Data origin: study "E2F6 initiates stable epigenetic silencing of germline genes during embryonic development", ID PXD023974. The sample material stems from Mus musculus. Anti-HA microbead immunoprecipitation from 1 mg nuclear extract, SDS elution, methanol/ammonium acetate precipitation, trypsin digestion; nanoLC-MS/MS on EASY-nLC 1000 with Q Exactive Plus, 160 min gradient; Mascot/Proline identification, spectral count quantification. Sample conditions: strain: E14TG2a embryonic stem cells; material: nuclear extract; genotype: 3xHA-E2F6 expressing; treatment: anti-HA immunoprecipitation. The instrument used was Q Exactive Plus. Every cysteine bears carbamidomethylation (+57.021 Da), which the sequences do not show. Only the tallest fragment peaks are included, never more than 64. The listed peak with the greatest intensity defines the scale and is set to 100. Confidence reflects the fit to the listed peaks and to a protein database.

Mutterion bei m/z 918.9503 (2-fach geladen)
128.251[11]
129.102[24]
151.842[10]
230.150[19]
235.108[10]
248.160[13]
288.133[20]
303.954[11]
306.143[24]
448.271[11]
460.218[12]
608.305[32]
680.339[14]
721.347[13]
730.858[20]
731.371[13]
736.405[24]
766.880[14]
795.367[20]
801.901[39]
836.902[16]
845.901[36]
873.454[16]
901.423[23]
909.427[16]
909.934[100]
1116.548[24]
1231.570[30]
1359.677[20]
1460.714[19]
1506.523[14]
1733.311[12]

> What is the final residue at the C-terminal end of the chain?
K, lysine.

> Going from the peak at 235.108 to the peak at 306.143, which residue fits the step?
The gap is 71.035, which matches alanine (A), residue mass 71.037.

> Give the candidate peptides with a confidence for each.
FSAATKDNEHKCSLTK
Confidence in the match: 0.99
Not ruled out: none in contention

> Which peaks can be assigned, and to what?
y2 248.160 | y4 448.271 | y5 608.305 | y6 736.405 | y7 873.454 | y9 1116.548 | y10 1231.570 | y11 1359.677 | y11^2+ 680.339 | y12 1460.714 | y12^2+ 730.858 | y14^2+ 801.901 | b2 235.108 | b3 306.143 | b7 721.347 | b14^2+ 795.367 | b15^2+ 845.901 | y1-18 129.102 | y2-18 230.150 | b3-18 288.133 | b5-18 460.218 | b15-18^2+ 836.902 | precursor-18^2+ 909.934 | y12^2+ isotope 731.371

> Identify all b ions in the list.
b2, b3, b7, b14 and b15.

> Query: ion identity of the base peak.
m/z 909.934 corresponds to precursor-18^2+, i.e. the whole peptide after loss of water.

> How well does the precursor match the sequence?
The computed m/z is 918.9491; the error is therefore +1.3 ppm.

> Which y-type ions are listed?
y2, y4, y5, y6, y7, y9, y10, y11, y12 and y14.